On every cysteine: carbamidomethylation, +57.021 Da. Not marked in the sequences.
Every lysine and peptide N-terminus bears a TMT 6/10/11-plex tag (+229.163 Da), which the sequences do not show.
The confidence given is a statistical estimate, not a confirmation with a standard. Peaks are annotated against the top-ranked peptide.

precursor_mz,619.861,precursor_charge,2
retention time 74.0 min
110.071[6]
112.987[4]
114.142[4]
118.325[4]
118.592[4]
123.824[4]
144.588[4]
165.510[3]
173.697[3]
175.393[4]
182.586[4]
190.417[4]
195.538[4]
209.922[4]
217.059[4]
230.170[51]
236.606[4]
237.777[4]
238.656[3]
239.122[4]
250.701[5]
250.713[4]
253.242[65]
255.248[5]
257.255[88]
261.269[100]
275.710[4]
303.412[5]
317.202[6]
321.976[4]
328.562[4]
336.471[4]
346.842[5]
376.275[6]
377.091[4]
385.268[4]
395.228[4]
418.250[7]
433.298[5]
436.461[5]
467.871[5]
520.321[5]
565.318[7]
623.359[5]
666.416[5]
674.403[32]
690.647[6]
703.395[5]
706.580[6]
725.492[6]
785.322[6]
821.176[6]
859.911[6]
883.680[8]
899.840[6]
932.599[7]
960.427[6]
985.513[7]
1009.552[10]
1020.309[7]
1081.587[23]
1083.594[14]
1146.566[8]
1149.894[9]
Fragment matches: tag ion = 230.170 | b1 = 317.202 | y1 = 376.275 | b2 = 418.250 | y2 = 433.298 | b3 = 565.318 | y5 = 674.403
Sequence: STFPGSGK (90%)
Modified residues: only the fixed ones; Theoretical neutral mass: 1237.7072 Da; Explained intensity: 17%; Cleavages seen: 5 of 7; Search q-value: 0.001; Taxon: Mytilus galloprovincialis; Precursor neutral mass: 1237.707 Da

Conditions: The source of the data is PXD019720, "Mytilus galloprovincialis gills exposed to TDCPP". Organism: Mytilus galloprovincialis. Sample conditions: run type: fraction series; material: gills; mixed conditions: control, solvent control (acetone) and TDCPP 10 µg/L at 7 and 28 days; extract: high pH reversed-phase peptide fraction; fraction: fraction 6. enzyme=trypsin. Spectra from LTQ Orbitrap Elite.